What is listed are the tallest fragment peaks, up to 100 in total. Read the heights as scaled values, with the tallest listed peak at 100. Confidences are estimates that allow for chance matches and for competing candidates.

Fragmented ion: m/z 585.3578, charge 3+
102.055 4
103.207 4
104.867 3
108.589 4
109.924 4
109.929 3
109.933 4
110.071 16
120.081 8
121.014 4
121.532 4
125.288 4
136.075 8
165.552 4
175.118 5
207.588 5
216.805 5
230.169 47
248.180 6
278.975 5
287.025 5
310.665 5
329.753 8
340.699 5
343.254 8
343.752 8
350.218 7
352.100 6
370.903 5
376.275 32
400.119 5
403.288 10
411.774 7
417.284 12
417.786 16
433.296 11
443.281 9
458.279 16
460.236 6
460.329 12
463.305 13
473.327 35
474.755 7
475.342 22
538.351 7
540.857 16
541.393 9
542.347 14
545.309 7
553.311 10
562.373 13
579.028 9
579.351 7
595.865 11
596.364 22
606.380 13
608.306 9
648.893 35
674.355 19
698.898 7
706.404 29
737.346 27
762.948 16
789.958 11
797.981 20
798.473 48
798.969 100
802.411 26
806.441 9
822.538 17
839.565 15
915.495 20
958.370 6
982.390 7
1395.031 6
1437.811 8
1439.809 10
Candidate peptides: {"[TMT6plex]-LDSEQLPLRPK[TMT6plex]": "99%"}
Molecular formula: C73[13C]8H138N18[15N]2O22 | Share of listed intensity explained: 34% | Backbone bonds with an ion: 8 of 10 | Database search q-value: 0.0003 | Source protein: CD2 associated protein (CD2AP, A0ABI7XTI8) | Position in protein: 518-528 | Taxon: Felis catus
Assignments: 230.169 whole tag, 648.893 y9^2+, 473.327 y2, 376.275 y1, 706.404 y10^2+, 802.411 b5, 915.495 b6, 674.355 b4, 822.538 y5-NH3, 540.857 y7^2+, 458.279 b2, 839.565 y5, 343.254 b1, 545.309 b3, 411.774 y5-NH3^2+, 579.351 parent-H2O^3+, 102.055 immonium E

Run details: Organism: Felis catus. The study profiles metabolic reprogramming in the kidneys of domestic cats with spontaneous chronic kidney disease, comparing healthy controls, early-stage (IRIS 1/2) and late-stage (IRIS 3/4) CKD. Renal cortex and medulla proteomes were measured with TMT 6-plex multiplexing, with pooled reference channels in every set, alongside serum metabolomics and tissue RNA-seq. The digest was prepared with trypsin. Acquisition instrument: Orbitrap Fusion Lumos.